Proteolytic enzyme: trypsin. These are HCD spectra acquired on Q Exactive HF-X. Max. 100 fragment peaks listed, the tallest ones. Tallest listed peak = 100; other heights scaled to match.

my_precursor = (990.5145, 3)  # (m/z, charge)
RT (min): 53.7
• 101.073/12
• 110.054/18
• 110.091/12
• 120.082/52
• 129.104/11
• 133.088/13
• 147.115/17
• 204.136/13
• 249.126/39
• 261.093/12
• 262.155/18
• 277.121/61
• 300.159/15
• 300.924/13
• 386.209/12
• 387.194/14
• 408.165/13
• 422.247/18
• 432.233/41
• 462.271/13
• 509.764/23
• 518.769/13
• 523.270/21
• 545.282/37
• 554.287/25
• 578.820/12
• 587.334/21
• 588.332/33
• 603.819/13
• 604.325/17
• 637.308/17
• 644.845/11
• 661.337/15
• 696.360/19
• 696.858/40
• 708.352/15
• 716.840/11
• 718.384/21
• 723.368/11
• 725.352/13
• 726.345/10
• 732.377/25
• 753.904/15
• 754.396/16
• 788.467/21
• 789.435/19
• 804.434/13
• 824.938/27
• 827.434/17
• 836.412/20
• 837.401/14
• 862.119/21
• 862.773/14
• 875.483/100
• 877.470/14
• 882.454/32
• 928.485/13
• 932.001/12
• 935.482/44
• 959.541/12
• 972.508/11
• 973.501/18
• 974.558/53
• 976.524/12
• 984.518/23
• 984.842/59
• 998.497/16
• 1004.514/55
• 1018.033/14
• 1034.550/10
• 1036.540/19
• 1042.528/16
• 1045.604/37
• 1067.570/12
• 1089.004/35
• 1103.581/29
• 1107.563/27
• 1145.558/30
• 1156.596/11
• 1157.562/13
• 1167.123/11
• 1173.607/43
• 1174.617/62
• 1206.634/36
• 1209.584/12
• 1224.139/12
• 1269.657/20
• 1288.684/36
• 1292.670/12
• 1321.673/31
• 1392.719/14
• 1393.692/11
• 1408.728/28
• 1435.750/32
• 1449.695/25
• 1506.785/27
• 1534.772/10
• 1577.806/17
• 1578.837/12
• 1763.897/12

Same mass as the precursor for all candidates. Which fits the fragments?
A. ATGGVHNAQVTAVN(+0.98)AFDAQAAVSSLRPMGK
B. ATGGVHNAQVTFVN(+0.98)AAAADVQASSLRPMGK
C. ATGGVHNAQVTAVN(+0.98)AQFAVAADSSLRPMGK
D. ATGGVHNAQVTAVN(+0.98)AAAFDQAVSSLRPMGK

Selected: D, ATGGVHNAQVTAVN(+0.98)AAAFDQAVSSLRPMGK. Matching b and y ions: 31 for A, 21 for B, 29 for C and 39 for D.

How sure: 99%
Peak identities: 101.073 [Imm-Q] | 120.082 [Imm-F] | 129.104 [y1-H2O] | 147.115 [y1] | 204.136 [y2] | 386.209 [b5] | 387.194 [int TAVN(+0.98)] | 432.233 [y4] | 509.764 [b11-H2O^2+] | 518.769 [b11^2+] | 523.270 [b6] | 545.282 [b12-H2O^2+] | 554.287 [b12^2+] | 578.820 [y11-NH3^2+] | 587.334 [y11^2+] | 588.332 [y5] | 603.819 [b13^2+] | 604.325 [b13^2+ isotope] | 637.308 [b7] | 644.845 [y12^2+] | 661.337 [b14^2+] | 696.858 [b15^2+] | 708.352 [b8] | 718.384 [y13^2+] | 723.368 [b16-H2O^2+] | 732.377 [b16^2+] | 753.904 [y14^2+] | 788.467 [y7] | 824.938 [y16^2+] | 836.412 [b9] | 875.483 [y8] | 882.454 [y17^2+] | 932.001 [y18^2+] | 935.482 [b10] | 974.558 [y9] | 984.518 [precursor-H2O^3+] | 984.842 [precursor-NH3^3+] | 998.497 [b21^2+] | 1018.033 [y20^2+] | 1036.540 [b11] | 1045.604 [y10] | 1067.570 [y21^2+] | 1107.563 [b12] | 1167.123 [y23^2+] | 1206.634 [b13] | 1224.139 [y24^2+] | 1269.657 [b26^2+] | 1288.684 [y12] | 1292.670 [y25^2+] | 1321.673 [b14] | 1392.719 [b15] | 1435.750 [y13] | 1506.785 [y14] | 1534.772 [b17] | 1763.897 [y17]